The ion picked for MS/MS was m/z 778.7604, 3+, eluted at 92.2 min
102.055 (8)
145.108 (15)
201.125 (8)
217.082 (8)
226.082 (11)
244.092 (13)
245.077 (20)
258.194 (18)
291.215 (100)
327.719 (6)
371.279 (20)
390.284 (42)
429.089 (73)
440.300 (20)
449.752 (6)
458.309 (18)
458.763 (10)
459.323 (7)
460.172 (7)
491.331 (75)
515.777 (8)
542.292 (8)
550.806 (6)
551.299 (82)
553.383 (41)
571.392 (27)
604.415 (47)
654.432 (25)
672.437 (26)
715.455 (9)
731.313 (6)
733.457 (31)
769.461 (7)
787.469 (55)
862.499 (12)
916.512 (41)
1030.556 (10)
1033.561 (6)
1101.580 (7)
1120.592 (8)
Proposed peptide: [iTRAQ4plex]-LISLTDENALSGNEELTVK[iTRAQ4plex] (confidence 99%)
Mods: an iTRAQ 4-plex tag on the N-terminus and an iTRAQ 4-plex tag on K19
Theoretical neutral mass: 2333.2570 Da
Mass error: +1.0 ppm
Bond coverage: 17 of 18
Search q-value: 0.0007
From protein: Endoplasmin (HSP90B1, P14625)
Position in protein: 117-135
Observed mass: 2333.259 Da
Residues whose order the peaks leave open: G12-N13
Fragment matches:
- immonium E, 102.055
- intact tag, 145.108
- internal-IS, 201.125
- internal-TD, 217.082
- internal-EN-H2O, 226.082
- internal-EN, 244.092
- internal-DE, 245.077
- b1+, 258.194
- y1+, 291.215
- b2+, 371.279
- y2+, 390.284
- b3-H2O+, 440.300
- b3+, 458.309
- internal-TDEN, 460.172
- y3+, 491.331
- b4-H2O+, 553.383
- b4+, 571.392
- y4+, 604.415
- b5-H2O+, 654.432
- b5+, 672.437
- y5-H2O+, 715.455
- y5+, 733.457
- b6-H2O+, 769.461
- b6+, 787.469
- y6+, 862.499
- b7+, 916.512
- b8+, 1030.556
- y8+, 1033.561
- b9+, 1101.580
- y9+, 1120.592

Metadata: The sample analysed here came from Homo sapiens. Conditions of this sample: strain: HCT116; material: cells; health: colorectal cancer; itraq mix: metastatic clone (116, 117) vs non-metastatic parent clone (114, 115). The protease here was trypsin. The instrument in this experiment was LTQ Orbitrap Velos.